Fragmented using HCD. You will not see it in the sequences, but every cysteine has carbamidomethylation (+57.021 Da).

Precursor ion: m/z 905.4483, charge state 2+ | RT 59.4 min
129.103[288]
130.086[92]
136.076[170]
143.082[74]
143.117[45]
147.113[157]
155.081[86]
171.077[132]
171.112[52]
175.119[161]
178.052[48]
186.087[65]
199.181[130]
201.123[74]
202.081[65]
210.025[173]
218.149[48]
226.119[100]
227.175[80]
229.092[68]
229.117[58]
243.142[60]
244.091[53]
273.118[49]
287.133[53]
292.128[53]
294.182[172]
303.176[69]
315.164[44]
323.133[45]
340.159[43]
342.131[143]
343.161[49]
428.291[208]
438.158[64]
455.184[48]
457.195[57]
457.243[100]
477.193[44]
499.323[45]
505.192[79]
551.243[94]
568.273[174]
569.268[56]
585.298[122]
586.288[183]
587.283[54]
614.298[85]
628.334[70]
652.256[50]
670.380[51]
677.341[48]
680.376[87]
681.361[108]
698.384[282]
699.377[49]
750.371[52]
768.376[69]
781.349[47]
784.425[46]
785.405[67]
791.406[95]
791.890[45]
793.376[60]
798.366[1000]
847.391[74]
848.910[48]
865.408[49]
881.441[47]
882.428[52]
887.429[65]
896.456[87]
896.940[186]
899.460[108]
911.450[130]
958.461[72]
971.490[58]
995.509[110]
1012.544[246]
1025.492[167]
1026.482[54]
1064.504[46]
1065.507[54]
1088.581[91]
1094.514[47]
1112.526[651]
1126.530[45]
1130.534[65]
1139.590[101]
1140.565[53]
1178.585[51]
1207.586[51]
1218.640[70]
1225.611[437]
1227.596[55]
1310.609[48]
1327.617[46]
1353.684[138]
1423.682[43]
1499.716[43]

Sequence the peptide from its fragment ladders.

For the precursor at m/z 905.4483 in charge state 2+, the neutral mass is 1808.882 Da.

y ladder from the C-terminus, baseline water + proton = 19.018:
y1 147.113: +128.095 = K
y2 294.182: +147.069 = F
y3 457.243: +163.061 = Y
y4 586.288: +129.045 = E
y6 798.366: +212.078 = tentatively D + P, order unknown
y7 911.450: +113.084 = L/I
y8 1025.492: +114.042 = N
y9 1112.526: +87.034 = S
y10 1225.611: +113.085 = L/I
Whole peptide (MH+) minus the last y ion: 584.28 = an unread stretch

b series read N-terminus first; origin at a proton (1.007):
b2 229.117: +228.110 = tentatively D + L/I, or E + V, or M + P, order unknown
b3 343.161: +114.044 = N
b5 585.298: +242.137 = tentatively E + L/I, or K + N, order unknown
b6 698.384: +113.086 = L/I
b8 899.460: +201.076 = tentatively N + S, order unknown
b9 1012.544: +113.084 = L/I

These steps get as far as <gap 228.110>N<gap 242.137>LSNL<gap 212.078>EYFK, leaving the gaps open. L = Leu or Ile.

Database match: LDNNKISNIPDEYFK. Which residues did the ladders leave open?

- LD: calculated 228.111, observed 228.110
- NK: calculated 242.138, observed 242.137
- PD: calculated 212.080, observed 212.078
Whole peptide: calculated 1808.894 Da, measured 1808.882.

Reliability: very likely, 90%
Fragment ions: 129.103 -> y1-H2O; 130.086 -> y1-NH3; 136.076 -> imm Y; 147.113 -> y1; 201.123 -> a2; 202.081 -> internal SN; 229.092 -> internal NN; 229.117 -> b2; 294.182 -> y2; 315.164 -> a3; 342.131 -> internal PDE; 343.161 -> b3; 457.243 -> y3; 505.192 -> internal PDEY; 568.273 -> b5-NH3; 585.298 -> b5; 586.288 -> y4; 677.341 -> b12++; 680.376 -> b6-H2O; 681.361 -> b6-NH3; 698.384 -> b6; 781.349 -> y6-NH3; 791.406 -> y13++; 798.366 -> y6; 848.910 -> y14++; 881.441 -> b8-H2O; 882.428 -> b8-NH3; 896.456 -> precursor-H2O++; 896.940 -> precursor-NH3++; 899.460 -> b8; 911.450 -> y7; 995.509 -> b9-NH3; 1012.544 -> b9; 1025.492 -> y8; 1094.514 -> y9-H2O; 1112.526 -> y9; 1207.586 -> b11-NH3; 1225.611 -> y10; 1499.716 -> b13-NH3